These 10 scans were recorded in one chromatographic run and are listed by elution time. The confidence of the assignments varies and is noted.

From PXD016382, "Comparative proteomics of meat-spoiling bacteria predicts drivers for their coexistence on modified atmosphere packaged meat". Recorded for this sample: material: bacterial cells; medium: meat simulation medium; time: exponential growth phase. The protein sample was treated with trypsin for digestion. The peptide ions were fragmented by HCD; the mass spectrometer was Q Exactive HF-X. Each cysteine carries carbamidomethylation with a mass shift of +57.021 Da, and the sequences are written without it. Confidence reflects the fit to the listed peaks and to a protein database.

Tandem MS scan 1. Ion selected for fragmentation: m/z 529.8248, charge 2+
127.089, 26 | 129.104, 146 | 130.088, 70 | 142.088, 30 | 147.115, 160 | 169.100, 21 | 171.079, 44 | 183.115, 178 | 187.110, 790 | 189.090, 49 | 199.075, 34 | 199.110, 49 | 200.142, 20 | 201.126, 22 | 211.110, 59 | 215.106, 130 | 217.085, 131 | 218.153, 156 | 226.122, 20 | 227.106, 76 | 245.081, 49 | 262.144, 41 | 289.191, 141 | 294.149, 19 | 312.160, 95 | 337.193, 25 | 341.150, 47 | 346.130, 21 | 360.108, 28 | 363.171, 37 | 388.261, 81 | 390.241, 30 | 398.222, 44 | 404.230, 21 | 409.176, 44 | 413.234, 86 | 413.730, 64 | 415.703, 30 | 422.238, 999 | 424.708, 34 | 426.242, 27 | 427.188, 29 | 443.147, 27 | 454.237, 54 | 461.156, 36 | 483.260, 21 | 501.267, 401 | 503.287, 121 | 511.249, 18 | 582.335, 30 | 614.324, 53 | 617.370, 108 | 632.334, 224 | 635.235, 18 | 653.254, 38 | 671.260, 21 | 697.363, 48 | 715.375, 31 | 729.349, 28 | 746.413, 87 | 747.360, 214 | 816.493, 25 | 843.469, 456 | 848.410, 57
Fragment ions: -
Possible sequences: unidentified

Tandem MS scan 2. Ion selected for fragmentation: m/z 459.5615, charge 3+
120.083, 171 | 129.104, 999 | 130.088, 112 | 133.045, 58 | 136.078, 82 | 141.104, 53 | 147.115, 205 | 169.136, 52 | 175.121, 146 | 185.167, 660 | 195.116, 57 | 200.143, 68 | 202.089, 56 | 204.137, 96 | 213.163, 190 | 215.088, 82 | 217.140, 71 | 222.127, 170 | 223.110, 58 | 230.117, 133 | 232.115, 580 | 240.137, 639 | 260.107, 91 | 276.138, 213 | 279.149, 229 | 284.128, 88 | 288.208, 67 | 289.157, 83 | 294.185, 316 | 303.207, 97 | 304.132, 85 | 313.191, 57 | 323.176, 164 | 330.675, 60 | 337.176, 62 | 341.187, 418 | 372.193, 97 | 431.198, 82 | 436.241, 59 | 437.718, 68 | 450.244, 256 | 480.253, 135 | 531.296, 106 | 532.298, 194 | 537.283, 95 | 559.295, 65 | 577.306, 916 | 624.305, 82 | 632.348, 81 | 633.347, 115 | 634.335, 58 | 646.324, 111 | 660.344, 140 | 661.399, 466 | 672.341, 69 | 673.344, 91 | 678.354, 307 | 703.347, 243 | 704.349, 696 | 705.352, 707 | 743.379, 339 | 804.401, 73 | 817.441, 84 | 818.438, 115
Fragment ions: -
Possible sequences: no peptide assigned

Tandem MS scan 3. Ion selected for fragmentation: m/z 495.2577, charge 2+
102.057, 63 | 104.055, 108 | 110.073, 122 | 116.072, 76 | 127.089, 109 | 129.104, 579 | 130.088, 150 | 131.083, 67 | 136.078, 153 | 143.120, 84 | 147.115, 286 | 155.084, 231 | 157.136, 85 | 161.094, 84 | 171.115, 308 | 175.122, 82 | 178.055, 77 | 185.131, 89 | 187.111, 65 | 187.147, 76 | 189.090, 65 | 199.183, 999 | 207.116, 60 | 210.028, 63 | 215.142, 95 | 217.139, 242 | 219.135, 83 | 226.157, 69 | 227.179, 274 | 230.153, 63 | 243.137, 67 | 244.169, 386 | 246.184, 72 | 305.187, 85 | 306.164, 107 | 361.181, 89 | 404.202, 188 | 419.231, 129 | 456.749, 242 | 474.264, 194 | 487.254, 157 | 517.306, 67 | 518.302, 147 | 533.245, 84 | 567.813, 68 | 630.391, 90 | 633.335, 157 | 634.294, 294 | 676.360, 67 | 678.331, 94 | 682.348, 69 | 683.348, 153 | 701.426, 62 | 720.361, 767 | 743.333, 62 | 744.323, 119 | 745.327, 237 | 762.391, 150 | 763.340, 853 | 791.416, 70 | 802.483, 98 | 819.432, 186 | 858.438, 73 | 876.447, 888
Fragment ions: -
Possible sequences: unknown

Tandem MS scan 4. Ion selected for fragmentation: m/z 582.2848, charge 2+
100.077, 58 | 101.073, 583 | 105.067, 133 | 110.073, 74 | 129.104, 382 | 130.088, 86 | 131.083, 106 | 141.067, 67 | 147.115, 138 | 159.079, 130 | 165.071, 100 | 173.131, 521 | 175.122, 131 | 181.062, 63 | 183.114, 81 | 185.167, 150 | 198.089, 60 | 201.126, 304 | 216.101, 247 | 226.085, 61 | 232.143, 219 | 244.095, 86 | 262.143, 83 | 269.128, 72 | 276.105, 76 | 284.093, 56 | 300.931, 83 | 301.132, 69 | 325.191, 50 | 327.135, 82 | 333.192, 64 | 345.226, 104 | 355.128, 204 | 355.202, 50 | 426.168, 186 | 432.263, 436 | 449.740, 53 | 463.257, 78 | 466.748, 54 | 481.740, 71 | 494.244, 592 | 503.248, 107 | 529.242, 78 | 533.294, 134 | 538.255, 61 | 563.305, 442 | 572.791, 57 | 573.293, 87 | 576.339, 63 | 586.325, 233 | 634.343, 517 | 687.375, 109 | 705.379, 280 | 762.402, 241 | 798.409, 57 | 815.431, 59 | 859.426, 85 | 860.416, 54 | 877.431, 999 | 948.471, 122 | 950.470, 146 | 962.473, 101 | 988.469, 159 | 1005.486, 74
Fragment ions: -
Possible sequences: no reliable match

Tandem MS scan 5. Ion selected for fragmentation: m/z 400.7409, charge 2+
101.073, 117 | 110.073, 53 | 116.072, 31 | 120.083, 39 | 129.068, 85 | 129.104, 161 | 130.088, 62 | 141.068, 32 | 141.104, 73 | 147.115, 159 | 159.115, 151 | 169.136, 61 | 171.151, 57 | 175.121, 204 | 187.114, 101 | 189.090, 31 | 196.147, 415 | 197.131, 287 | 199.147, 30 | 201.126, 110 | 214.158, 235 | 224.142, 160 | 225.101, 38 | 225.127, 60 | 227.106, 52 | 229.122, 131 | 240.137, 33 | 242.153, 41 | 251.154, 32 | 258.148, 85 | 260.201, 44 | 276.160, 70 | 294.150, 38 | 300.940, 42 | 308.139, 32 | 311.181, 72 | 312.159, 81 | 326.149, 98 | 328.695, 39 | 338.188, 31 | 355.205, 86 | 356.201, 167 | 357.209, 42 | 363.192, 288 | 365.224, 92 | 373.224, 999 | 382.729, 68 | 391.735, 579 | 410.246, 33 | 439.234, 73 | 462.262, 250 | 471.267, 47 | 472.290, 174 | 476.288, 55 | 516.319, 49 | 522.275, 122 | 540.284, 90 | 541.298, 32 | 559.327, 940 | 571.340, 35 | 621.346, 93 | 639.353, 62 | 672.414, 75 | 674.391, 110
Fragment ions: 101.073 = a1 | 169.136 = int. VP-CO | 175.121 = y1 | 197.131 = int. VP | 201.126 = int. LS | 214.158 = a2 | 224.142 = b2-H2O | 225.127 = b2-NH3 | 242.153 = b2 | 312.159 = b3-NH3 | 356.201 = y3-NH3 | 373.224 = y3 | 391.735 = parent-H2O²⁺ | 410.246 = b4-H2O | 472.290 = y4 | 559.327 = y5 | 672.414 = y6
Possible sequences:
1. QLSVPTR	very likely, 90%
Further peaks fit a co-eluting peptide: TSHITVVVSEK, charge 3, m/z 400.56; its peaks: 147.115 = y1 | 189.090 = b2 | 276.160 = y2 | 326.149 = b3 | 363.192 = y3 | 439.234 = b4 | 462.262 = y4 | 540.284 = b5 | 639.353 = b6

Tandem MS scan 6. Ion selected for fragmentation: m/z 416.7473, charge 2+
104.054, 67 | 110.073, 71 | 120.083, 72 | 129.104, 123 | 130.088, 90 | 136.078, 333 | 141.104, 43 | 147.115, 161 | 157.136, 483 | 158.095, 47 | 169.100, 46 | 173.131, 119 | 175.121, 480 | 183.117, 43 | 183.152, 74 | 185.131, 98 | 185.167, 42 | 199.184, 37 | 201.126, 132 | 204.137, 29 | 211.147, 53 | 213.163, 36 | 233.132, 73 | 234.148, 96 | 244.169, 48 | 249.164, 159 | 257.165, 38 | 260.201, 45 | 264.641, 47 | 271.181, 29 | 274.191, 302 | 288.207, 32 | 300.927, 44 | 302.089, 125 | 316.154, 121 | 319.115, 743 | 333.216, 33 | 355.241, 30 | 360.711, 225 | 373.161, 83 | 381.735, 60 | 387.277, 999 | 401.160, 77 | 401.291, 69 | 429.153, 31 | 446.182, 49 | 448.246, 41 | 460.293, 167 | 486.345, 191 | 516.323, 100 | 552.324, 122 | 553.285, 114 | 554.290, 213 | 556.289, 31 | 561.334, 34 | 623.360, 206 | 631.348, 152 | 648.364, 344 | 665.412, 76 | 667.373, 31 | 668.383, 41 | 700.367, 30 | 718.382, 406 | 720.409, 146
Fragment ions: -
Possible sequences: unknown

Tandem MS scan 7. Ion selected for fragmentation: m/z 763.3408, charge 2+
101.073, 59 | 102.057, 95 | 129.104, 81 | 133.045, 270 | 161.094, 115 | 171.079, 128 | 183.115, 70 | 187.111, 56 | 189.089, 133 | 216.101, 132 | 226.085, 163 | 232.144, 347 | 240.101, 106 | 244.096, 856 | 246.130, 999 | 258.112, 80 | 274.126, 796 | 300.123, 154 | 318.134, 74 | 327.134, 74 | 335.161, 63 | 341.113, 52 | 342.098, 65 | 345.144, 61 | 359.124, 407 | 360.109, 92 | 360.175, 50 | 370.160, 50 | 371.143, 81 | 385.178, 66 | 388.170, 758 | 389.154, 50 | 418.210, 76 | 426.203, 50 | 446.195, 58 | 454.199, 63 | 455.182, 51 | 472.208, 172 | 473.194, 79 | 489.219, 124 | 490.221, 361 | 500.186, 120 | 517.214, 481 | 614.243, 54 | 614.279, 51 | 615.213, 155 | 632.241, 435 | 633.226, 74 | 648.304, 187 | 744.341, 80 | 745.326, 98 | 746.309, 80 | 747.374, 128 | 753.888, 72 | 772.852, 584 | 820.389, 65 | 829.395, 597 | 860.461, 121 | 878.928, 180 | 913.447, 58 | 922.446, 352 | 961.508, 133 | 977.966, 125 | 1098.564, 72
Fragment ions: -
Possible sequences: unassigned

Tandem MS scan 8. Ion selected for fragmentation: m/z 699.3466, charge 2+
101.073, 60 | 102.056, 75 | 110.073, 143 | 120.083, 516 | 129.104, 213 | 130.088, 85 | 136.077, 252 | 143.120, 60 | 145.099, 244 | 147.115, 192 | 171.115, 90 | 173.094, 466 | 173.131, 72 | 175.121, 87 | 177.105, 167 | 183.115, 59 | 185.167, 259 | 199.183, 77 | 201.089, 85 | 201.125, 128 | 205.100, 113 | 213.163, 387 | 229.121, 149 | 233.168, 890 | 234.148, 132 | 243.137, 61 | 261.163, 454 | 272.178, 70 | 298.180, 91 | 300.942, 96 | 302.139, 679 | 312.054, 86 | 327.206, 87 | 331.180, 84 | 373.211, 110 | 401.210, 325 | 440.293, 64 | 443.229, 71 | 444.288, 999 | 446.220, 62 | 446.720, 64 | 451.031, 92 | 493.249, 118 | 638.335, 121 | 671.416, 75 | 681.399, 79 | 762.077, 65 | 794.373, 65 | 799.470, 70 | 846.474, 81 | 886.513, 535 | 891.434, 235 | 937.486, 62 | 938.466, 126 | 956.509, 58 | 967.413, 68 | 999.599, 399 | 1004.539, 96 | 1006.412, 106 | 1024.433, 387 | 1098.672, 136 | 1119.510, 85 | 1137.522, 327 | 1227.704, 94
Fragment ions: -
Possible sequences: no peptide assigned

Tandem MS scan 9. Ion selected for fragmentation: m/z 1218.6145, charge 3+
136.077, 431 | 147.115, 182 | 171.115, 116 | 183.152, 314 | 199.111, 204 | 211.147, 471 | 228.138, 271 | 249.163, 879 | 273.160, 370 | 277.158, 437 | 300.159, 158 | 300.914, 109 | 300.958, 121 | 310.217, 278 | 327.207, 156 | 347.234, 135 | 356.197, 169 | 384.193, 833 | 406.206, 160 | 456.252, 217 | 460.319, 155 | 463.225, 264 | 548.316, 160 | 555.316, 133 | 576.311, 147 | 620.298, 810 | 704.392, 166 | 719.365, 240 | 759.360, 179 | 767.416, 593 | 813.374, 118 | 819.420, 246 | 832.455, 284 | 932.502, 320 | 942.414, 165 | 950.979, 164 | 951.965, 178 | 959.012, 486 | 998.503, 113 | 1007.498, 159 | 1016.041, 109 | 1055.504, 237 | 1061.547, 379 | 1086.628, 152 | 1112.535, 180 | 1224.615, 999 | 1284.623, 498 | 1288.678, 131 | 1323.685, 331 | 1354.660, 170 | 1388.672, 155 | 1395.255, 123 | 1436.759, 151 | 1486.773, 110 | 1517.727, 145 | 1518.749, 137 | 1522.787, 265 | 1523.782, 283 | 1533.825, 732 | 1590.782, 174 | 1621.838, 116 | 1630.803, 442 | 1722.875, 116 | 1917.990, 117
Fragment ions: -
Possible sequences: no peptide assigned

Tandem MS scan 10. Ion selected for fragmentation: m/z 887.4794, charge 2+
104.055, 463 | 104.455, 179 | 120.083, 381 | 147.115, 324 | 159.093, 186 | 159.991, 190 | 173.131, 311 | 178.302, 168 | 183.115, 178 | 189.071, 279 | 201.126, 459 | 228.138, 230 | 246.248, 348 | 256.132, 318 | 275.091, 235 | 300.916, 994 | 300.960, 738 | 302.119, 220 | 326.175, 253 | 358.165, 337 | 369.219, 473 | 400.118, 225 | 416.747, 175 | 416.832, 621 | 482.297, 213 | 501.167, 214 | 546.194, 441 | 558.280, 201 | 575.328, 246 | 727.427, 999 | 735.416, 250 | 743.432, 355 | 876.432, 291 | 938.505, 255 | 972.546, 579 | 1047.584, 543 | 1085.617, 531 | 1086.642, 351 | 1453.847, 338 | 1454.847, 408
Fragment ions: -
Possible sequences: unknown